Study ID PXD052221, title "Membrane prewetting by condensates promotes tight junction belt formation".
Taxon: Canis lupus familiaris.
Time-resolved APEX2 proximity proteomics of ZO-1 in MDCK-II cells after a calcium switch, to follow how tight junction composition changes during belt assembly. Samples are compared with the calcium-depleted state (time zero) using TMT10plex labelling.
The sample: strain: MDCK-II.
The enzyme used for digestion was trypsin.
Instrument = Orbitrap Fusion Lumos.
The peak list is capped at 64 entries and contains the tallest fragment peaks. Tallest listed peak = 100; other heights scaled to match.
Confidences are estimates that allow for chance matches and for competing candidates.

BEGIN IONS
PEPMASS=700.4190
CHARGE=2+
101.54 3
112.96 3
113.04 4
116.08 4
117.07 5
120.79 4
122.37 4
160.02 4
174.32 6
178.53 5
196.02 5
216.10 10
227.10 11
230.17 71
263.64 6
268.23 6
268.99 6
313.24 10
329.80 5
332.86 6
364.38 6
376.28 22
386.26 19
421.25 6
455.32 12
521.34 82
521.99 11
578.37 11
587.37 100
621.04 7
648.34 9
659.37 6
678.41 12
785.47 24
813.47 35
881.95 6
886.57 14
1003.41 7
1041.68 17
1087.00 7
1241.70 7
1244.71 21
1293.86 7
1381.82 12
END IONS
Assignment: [+42.0106]-TTNPK[+229.1629]PNK[+229.1629], probable, 95%
PTMs: acetylation on the N-terminus, a TMT 6/10/11-plex tag on K5 and a TMT 6/10/11-plex tag on K8 | Formula: C56[13C]8H108N14[15N]2O18 | Calculated monoisotopic mass: 1398.8237 Da | Taxon: Canis lupus | Observed mass: 1398.823 Da | Stretches of unproven order: T1-T2, P4-K5, P6-N7
What each peak is: 216.10 [int(TN)] | 227.10 [b2-H2O] | 230.17 [whole tag] | 376.28 [y1] | 455.32 [int(PK[+229.1629])] | 521.34 [y5^2] | 578.37 [y6^2] | 587.37 [y3] | 785.47 [a5] | 813.47 [b5] | 1041.68 [y5]